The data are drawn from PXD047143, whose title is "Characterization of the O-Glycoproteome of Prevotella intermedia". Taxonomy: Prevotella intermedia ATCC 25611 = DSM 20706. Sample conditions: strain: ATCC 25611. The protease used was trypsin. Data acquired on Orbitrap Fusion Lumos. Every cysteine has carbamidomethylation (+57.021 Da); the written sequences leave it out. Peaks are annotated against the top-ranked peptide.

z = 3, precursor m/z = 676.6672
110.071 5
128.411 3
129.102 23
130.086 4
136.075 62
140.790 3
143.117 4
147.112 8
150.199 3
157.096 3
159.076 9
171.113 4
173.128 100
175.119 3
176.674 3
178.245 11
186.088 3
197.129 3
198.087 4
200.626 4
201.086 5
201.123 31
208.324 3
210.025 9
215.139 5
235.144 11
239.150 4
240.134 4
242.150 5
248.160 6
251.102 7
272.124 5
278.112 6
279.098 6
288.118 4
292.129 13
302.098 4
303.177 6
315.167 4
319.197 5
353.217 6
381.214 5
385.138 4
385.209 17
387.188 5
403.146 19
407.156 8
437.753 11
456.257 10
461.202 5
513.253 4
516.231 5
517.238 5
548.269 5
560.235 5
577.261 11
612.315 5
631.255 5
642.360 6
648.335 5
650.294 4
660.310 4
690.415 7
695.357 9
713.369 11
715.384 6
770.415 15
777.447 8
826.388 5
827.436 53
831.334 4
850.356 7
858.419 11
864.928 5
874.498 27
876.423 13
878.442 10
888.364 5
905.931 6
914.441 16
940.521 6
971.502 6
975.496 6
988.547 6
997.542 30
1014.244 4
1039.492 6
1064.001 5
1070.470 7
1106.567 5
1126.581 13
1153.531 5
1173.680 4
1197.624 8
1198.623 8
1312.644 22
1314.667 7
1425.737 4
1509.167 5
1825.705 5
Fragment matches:
* 173.128 = a2
* 827.436 = y9
* 201.123 = b2
* 997.542 = y11
* 129.102 = y1-18
* 1312.644 = y14
* 403.146 = TGED internal
* 914.441 = y19^2
* 770.415 = y8
* 1126.581 = y12
* 713.369 = y15^2
* 456.257 = y4
* 147.112 = y1
* 1198.623 = y13+i
* 1197.624 = y13
* 1070.470 = b11-18
* 940.521 = y10
* 642.360 = y6
* 905.931 = y19-17^2
* 248.160 = y2
* 110.071 = immonium H
* 387.188 = VTGE internal
* 319.197 = y3
* 288.118 = TGE internal
* 1425.737 = y15
* 302.098 = GED internal
* 130.086 = y1-17
* 315.167 = GASV internal
* 186.088 = GGA internal
Possible identities:
1) TVTGEDIDAEGLGGASVHATK	almost certain
Modifications: none | Bond coverage: 14 of 20 | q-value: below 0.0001 | Stretches of unproven order: T1-V2, T3-D6, G14-A15, S16-V17